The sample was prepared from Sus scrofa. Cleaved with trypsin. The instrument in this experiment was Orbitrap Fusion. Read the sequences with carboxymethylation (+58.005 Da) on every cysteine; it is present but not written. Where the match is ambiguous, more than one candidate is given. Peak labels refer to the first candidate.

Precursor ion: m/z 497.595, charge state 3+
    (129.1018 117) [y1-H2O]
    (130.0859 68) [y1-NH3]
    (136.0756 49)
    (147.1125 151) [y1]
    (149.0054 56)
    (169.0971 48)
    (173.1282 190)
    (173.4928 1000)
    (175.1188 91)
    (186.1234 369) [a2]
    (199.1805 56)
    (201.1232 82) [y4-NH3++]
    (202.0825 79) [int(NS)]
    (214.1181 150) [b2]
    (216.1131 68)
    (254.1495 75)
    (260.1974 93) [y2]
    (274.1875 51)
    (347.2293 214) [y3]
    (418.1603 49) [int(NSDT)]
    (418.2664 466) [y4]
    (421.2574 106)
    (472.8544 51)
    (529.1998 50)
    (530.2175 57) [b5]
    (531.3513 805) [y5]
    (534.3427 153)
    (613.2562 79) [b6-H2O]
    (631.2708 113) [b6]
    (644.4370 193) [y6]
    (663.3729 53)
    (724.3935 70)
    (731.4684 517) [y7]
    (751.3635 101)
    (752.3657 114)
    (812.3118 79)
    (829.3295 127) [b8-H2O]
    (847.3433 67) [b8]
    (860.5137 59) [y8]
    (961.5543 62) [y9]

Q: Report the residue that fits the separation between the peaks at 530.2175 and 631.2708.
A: Delta = 101.0533; match: threonine (T) (residue mass 101.0477).

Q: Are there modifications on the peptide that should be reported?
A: None.

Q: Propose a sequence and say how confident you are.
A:
- NVNSDTESILASLK: 99%

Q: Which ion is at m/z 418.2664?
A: The ion observed at m/z 418.2664 is y4. It represents the last 4 residues (ASLK), charge 1+.